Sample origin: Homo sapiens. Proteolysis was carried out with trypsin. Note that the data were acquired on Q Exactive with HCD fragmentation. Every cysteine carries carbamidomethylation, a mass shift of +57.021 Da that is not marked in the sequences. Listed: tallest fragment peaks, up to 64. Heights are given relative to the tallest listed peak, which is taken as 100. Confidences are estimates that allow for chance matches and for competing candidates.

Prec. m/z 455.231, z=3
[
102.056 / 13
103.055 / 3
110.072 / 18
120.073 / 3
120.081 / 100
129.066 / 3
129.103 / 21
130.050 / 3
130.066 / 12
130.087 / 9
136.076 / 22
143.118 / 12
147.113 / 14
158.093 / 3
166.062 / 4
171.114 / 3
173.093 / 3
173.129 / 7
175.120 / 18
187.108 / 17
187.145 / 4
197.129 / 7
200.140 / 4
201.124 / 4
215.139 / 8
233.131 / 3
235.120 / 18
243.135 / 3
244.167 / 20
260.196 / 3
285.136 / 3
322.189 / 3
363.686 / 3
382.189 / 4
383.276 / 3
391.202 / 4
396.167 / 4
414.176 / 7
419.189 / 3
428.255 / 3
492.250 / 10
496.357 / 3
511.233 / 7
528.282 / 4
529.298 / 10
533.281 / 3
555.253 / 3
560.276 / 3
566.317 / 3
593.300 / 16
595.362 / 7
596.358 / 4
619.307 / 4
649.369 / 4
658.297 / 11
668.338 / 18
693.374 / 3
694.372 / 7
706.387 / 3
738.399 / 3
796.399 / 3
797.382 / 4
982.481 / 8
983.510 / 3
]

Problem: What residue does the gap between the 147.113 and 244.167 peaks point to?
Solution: They sit 97.054 apart, and that matches proline (P) (residue mass 97.053).

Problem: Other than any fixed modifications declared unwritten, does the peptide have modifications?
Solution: Yes, it has oxidation on M9.

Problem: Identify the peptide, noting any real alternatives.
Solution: FPHFEITTM[Oxidation]PK (prob. 0.99)

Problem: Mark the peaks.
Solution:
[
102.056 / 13 imm(E)
103.055 / 3 ?
110.072 / 18 imm(H)
120.073 / 3 ?
120.081 / 100 imm(F)
129.066 / 3 ?
129.103 / 21 y1-H2O+
130.050 / 3 ?
130.066 / 12 ?
130.087 / 9 y1-NH3+
136.076 / 22 ?
143.118 / 12 ?
147.113 / 14 y1+
158.093 / 3 ?
166.062 / 4 ?
171.114 / 3 ?
173.093 / 3 ?
173.129 / 7 ?
175.120 / 18 ?
187.108 / 17 ?
187.145 / 4 internal-IT-CO
197.129 / 7 internal-IT-H2O
200.140 / 4 ?
201.124 / 4 ?
215.139 / 8 internal-IT
233.131 / 3 ?
235.120 / 18 internal-PH
243.135 / 3 internal-EI
244.167 / 20 y2+
260.196 / 3 ?
285.136 / 3 internal-HF
322.189 / 3 ?
363.686 / 3 ?
382.189 / 4 b3+
383.276 / 3 ?
391.202 / 4 y3+
396.167 / 4 internal-HFE-H2O
414.176 / 7 internal-HFE
419.189 / 3 ?
428.255 / 3 y4-CH4SO+
492.250 / 10 y4+
496.357 / 3 ?
511.233 / 7 internal-PHFE
528.282 / 4 y9-CH4SO++
529.298 / 10 y5-CH4SO+
533.281 / 3 ?
555.253 / 3 ?
560.276 / 3 y9++
566.317 / 3 ?
593.300 / 16 y5+
595.362 / 7 ?
596.358 / 4 ?
619.307 / 4 ?
649.369 / 4 ?
658.297 / 11 b5+
668.338 / 18 ?
693.374 / 3 ?
694.372 / 7 ?
706.387 / 3 y6+
738.399 / 3 ?
796.399 / 3 ?
797.382 / 4 ?
982.481 / 8 y8+
983.510 / 3 ?
]

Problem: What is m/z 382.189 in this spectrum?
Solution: The identity of the m/z 382.189 peak is b3+: the first 3 residues (FPH), charge 1+.